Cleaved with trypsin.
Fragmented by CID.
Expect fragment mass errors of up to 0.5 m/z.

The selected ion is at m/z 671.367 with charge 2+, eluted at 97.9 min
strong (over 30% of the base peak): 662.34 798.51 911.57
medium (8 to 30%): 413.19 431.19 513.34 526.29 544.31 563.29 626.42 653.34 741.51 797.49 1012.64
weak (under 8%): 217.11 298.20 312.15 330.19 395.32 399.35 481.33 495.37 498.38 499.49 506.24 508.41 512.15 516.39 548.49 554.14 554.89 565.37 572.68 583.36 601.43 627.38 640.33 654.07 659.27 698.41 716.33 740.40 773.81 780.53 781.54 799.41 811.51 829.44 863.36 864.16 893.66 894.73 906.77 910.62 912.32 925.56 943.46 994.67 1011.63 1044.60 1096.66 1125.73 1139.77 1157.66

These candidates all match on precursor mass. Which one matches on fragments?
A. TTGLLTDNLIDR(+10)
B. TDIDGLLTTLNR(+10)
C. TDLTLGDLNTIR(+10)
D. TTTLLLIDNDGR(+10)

Final answer: C, TDLTLGDLNTIR(+10). Match counts for b and y ions: 5 for A, 8 for B, 20 for C and 3 for D.

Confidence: 99%
Ions assigned:
217.11: b2
298.20: y2
312.15: b3-H2O
330.19: b3
399.35: y3
413.19: b4-H2O
431.19: b4
495.37: y4-H2O
513.34: y4
516.39: a5
526.29: b5-H2O
544.31: b5
563.29: y10++
583.36: b6-H2O
601.43: b6
626.42: y5
627.38: y5 iso1
662.34: parent-H2O++
698.41: b7-H2O
716.33: b7
741.51: y6
780.53: y7-H2O
798.51: y7
799.41: y7 iso1
811.51: b8-H2O
829.44: b8
911.57: y8
925.56: b9-H2O
943.46: b9
994.67: y9-H2O
1012.64: y9
1044.60: b10
1125.73: y10
1139.77: b11-H2O
1157.66: b11